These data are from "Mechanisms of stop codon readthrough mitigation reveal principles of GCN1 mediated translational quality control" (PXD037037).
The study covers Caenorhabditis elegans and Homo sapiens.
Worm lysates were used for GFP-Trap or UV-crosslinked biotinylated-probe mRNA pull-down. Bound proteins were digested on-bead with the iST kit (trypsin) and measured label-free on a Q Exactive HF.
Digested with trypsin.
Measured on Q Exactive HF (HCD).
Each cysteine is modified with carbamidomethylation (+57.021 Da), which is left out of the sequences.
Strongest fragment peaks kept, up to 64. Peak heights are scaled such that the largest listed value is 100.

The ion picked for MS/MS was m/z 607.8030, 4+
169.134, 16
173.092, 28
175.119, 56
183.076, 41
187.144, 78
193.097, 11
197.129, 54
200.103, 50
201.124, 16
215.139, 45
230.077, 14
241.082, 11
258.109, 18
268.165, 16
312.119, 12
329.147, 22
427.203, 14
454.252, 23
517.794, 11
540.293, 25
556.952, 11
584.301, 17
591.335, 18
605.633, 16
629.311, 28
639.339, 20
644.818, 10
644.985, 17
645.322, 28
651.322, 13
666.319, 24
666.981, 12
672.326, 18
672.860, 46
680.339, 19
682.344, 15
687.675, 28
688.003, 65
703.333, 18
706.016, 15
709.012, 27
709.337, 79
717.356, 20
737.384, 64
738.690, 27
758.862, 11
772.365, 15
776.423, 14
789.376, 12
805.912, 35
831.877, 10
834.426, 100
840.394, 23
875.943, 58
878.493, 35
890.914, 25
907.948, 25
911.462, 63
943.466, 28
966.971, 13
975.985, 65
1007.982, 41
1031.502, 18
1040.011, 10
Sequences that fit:
#1 LTAQEAM[+15.9949]GHEYFRPVVEAHAR (confidence 0.99)
Theoretical neutral mass: 2427.1754 Da | Share of listed intensity explained: 60% | Backbone bonds with an ion: 14 of 20 | Species: Caenorhabditis elegans | Precursor neutral mass: 2427.183 Da | Order not shown by the fragments: A3-Q4, P14-E17, A18-A20
Ions assigned:
169.134, 16 <unknown>
173.092, 28 <internal TA>
175.119, 56 <y1>
183.076, 41 <unknown>
187.144, 78 <a2>
193.097, 11 <unknown>
197.129, 54 <b2-H2O>
200.103, 50 <internal AQ>
201.124, 16 <unknown>
215.139, 45 <b2>
230.077, 14 <unknown>
241.082, 11 <unknown>
258.109, 18 <internal QE>
268.165, 16 <b3-H2O>
312.119, 12 <unknown>
329.147, 22 <internal AQE>
427.203, 14 <unknown>
454.252, 23 <y4>
517.794, 11 <y9(2+)>
540.293, 25 <unknown>
556.952, 11 <unknown>
584.301, 17 <unknown>
591.335, 18 <y10(2+)>
605.633, 16 <y15(3+)>
629.311, 28 <y16(3+)>
639.339, 20 <unknown>
644.818, 10 <unknown>
644.985, 17 <unknown>
645.322, 28 <unknown>
651.322, 13 <unknown>
666.319, 24 <unknown>
666.981, 12 <unknown>
672.326, 18 <y17(3+)>
672.860, 46 <y11(2+)>
680.339, 19 <unknown>
682.344, 15 <unknown>
687.675, 28 <unknown>
688.003, 65 <unknown>
703.333, 18 <unknown>
706.016, 15 <unknown>
709.012, 27 <unknown>
709.337, 79 <unknown>
717.356, 20 <unknown>
737.384, 64 <y12(2+)>
738.690, 27 <y19(3+)>
758.862, 11 <unknown>
772.365, 15 <y20(3+)>
776.423, 14 <unknown>
789.376, 12 <unknown>
805.912, 35 <y13(2+)>
831.877, 10 <unknown>
834.426, 100 <y14(2+)>
840.394, 23 <unknown>
875.943, 58 <y15-CH4SO(2+)>
878.493, 35 <y8>
890.914, 25 <unknown>
907.948, 25 <y15(2+)>
911.462, 63 <y16-CH4SO(2+)>
943.466, 28 <y16(2+)>
966.971, 13 <unknown>
975.985, 65 <y17-CH4SO(2+)>
1007.982, 41 <y17(2+)>
1031.502, 18 <unknown>
1040.011, 10 <unknown>